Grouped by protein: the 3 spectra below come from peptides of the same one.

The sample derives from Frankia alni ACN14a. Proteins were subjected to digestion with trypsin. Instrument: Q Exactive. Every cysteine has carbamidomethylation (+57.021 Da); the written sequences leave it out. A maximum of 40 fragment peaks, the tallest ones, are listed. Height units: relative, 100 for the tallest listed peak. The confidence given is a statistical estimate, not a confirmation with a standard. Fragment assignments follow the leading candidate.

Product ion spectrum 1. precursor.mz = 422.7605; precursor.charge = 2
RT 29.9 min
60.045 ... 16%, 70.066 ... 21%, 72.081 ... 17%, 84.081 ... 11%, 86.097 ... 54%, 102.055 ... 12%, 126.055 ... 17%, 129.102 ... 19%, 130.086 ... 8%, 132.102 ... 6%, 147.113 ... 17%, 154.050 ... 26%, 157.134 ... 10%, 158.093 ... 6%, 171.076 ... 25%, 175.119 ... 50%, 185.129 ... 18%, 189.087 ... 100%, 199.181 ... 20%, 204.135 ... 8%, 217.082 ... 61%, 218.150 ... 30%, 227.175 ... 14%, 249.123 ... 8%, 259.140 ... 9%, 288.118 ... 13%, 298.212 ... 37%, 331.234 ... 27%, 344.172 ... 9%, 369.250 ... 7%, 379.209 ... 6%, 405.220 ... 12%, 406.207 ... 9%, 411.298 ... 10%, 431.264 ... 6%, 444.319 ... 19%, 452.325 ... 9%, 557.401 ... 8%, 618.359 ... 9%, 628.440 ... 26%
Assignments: 147.113 y(1); 218.150 y(2); 331.234 y(3); 444.319 y(4); 557.401 y(5); 628.440 y(6); 217.082 b(2); 288.118 b(3); 129.102 y(1)-H2O; 130.086 y(1)-NH3; 60.045 a(1); 189.087 a(2); 157.134 internal-AI-CO; 185.129 internal-AI; 199.181 internal-II-CO; 227.175 internal-II; 298.212 internal-AII; 411.298 internal-AIII; 84.081 imm. K-NH3; 86.097 imm. L/I; 102.055 imm. E
Assignment: SEAIIIAK (very strong)

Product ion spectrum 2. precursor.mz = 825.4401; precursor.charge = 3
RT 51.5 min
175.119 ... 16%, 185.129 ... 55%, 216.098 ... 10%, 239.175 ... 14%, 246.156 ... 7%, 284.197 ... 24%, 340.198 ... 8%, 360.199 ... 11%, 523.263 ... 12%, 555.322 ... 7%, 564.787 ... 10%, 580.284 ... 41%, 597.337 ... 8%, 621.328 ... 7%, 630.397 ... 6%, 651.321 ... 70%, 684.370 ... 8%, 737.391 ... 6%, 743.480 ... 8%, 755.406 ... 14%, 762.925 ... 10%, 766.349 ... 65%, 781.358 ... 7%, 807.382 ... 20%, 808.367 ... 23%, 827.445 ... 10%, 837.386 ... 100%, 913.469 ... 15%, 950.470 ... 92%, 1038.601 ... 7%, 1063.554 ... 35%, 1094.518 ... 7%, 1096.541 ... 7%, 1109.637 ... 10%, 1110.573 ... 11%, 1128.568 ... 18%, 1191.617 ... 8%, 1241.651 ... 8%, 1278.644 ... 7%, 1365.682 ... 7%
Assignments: 175.119 y(1); 246.156 y(2); 360.199 y(3); 523.263 y(4); 580.284 y(5); 651.321 y(6); 766.349 y(7); 837.386 y(8); 950.470 y(9); 1063.554 y(10); 1191.617 y(11); 1278.644 y(12); 1365.682 y(13); 185.129 b(2); 284.197 b(3); 1038.601 b(11); 1109.637 b(12); 555.322 b(12)(2+); 762.925 b(16)(2+); 216.098 internal-SQ; 340.198 internal-PNK; 597.337 internal-PNKGSL
Assignment: IAVPNKGSLSAASSQLLADAGYNAR (very strong)

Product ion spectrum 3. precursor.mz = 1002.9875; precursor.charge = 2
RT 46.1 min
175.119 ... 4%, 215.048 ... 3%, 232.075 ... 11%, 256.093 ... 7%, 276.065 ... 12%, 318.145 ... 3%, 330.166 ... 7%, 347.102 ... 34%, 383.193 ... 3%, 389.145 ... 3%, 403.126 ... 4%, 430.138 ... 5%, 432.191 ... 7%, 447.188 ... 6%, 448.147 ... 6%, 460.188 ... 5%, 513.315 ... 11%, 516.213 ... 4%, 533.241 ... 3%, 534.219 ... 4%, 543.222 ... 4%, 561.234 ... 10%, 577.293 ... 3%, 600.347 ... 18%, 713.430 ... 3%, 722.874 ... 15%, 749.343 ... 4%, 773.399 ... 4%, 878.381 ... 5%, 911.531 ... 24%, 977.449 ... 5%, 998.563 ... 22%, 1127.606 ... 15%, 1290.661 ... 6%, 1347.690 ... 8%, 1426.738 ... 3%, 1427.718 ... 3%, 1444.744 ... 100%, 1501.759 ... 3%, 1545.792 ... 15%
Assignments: 175.119 y(1); 513.315 y(4); 600.347 y(5); 713.430 y(6); 911.531 y(8); 998.563 y(9); 1127.606 y(10); 1290.661 y(11); 1347.690 y(12); 1444.744 y(13); 722.874 y(13)(2+); 1545.792 y(14); 773.399 y(14)(2+); 232.075 b(2); 347.102 b(3); 460.188 b(4); 561.234 b(5); 1426.738 y(13)-H2O; 1427.718 y(13)-NH3; 543.222 b(5)-H2O; 432.191 a(4); 533.241 a(5); 276.065 internal-CD; 318.145 internal-PGY; 330.166 internal-DIT; 447.188 internal-PGYE; 534.219 internal-PGYES
Assignment: ACDITPGYESPTISPLQR (very strong)
Likely also present: LADCQYTDPERCELYIVEGDSAGGSAK (3+, m/z 1002.12): 577.293 y(7); 749.343 y(9); 878.381 y(10); 977.449 y(11)

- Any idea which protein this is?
  ATP phosphoribosyltransferase (hisG, Q0RBH3).

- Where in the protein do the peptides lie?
  IAVPNKGSLSAASSQLLADAGYNAR (6-30), SEAIIIAK (180-187), ACDITPGYESPTISPLQR (227-244).

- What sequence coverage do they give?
  They cover 18% of the protein, 51 of its 284 residues.